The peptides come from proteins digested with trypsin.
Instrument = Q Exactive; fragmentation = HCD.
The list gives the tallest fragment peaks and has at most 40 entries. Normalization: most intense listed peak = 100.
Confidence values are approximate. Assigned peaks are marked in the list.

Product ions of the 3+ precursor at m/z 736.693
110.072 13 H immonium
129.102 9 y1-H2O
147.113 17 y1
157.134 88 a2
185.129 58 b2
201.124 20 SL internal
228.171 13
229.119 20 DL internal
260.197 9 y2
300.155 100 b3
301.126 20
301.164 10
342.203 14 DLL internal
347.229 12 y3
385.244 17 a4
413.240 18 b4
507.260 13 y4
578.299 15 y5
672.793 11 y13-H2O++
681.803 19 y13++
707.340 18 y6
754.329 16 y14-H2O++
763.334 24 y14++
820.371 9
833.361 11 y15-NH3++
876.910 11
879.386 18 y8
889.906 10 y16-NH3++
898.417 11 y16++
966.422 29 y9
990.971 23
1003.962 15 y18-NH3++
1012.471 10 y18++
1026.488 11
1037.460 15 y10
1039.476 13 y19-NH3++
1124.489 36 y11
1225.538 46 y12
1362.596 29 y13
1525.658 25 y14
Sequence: LADLLR(+0.98)YHTSASGDEAC(+57.02)SLK
Assignment confidence: good, 90%
Runners-up: none found
Mods: citrullination on R6 and carbamidomethylation on C17
Chemical formula: C93H150N26O34S
Matched intensity: 89%
Bonds covered: 16 of 19
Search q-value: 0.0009
Precursor neutral mass: 2207.057 Da
Residues whose order the peaks leave open: L1-A2, L5-R6, G13-D14